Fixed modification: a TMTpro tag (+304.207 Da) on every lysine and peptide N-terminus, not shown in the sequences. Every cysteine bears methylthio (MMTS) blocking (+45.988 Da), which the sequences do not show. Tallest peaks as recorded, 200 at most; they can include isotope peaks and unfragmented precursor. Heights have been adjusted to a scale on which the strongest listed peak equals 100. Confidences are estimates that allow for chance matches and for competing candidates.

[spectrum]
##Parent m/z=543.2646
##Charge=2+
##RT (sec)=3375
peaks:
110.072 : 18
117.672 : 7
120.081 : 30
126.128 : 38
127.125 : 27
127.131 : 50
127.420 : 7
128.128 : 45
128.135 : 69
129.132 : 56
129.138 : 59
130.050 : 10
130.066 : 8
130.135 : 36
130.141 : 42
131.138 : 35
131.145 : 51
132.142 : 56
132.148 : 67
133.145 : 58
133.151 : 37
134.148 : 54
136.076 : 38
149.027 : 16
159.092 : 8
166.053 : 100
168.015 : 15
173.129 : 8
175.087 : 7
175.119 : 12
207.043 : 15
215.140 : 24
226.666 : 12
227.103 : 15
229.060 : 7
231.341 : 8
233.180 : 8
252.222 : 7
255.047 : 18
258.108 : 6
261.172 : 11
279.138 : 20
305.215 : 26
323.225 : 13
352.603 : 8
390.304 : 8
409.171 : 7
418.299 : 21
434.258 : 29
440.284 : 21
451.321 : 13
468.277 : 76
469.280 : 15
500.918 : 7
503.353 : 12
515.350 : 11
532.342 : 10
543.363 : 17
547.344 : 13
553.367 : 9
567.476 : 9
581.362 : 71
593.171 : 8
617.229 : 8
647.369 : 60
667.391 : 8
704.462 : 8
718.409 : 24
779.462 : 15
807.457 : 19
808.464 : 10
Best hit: INDALSC
Estimated confidence: very strong, 98%
Elemental formula: C38[13C]7H77N9[15N]2O15S2
Error: -6.5 ppm
Matched intensity: 54%
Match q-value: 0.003
From protein: Protein FAM98B (FAM98B, Q52LJ0)
Residues: 210-216
Taxon: Homo sapiens
Termini: one end was not made by the enzyme
Ion assignments:
- tag reporter, 128.14
- tag reporter, 132.15
- b3, 647.37
- tag reporter, 129.14
- tag reporter, 133.15
- tag reporter, 129.13
- tag reporter, 132.14
- tag reporter, 134.15
- tag reporter, 131.15
- tag reporter, 127.13
- tag reporter, 128.13
- tag reporter, 130.14
- tag reporter, 126.13
- tag reporter, 133.15
- tag reporter, 130.14
- tag reporter, 131.14
- tag reporter, 127.13
- whole tag, 305.22
- b4, 718.41
- b1, 418.30
- y2, 255.05
- y1, 168.02
- b2, 532.34
- a1, 390.30

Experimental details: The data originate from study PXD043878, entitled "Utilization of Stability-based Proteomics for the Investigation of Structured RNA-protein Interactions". The sample was sourced from Homo sapiens. Sample details: strain: LNCaP; material: nuclear lysate. The proteins had been digested by trypsin. Spectra from Orbitrap Exploris 480, fragmentation method HCD.